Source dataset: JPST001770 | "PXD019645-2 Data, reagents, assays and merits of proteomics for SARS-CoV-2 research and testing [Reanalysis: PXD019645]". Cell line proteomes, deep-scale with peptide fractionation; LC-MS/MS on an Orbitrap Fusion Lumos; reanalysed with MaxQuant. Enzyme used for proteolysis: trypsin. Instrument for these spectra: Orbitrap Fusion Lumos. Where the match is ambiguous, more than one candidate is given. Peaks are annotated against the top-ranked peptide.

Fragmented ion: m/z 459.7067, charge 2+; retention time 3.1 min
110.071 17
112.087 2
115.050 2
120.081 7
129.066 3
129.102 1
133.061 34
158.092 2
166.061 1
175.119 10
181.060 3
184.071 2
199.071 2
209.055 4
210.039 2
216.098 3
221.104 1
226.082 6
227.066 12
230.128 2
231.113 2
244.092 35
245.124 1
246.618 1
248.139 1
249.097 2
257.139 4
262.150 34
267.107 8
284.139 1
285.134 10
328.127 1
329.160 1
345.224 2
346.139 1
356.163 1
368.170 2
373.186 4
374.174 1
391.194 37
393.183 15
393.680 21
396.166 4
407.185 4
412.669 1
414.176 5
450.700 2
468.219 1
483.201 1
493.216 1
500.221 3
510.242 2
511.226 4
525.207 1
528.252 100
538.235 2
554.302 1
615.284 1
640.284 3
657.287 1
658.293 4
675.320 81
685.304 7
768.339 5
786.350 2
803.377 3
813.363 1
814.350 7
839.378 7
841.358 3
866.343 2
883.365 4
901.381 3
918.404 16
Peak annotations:
* 175.119 = y1 +R
* 262.150 = y2 +S
* 391.194 = y3 +E
* 528.252 = y4 +H
* 675.320 = y5 +F
* 803.377 = y6 +Q
* 244.092 = b2 +DQ
* 158.092 = y1-NH3
* 245.124 = y2-NH3
* 373.186 = y3-H2O
* 510.242 = y4-H2O
* 511.226 = y4-NH3
* 658.293 = y5-NH3
* 329.160 = y5-H2O++
* 786.350 = y6-NH3
* 393.183 = y6-H2O++
* 393.680 = y6-NH3++
* 226.082 = b2-H2O
* 227.066 = b2-NH3
* 216.098 = a2
* 450.700 = p-H2O++
* 918.404 = p
* 249.097 = internal-HE-H2O
* 257.139 = internal-FH-CO
* 267.107 = internal-HE
* 285.134 = internal-FH
* 396.166 = internal-FHE-H2O
* 414.176 = internal-FHE
* 110.071 = imm. H
* 112.087 = imm. R-NH3
* 120.081 = imm. F
Best match: DQFHESR (99%)
Modifications: none
Elemental formula: C38H55N13O14
Calculated mass: 917.3991 Da
Precursor mass error: -0.3 ppm
Cleavages seen: 6 of 6
Neutral mass: 917.399 Da
Order not shown by the fragments: none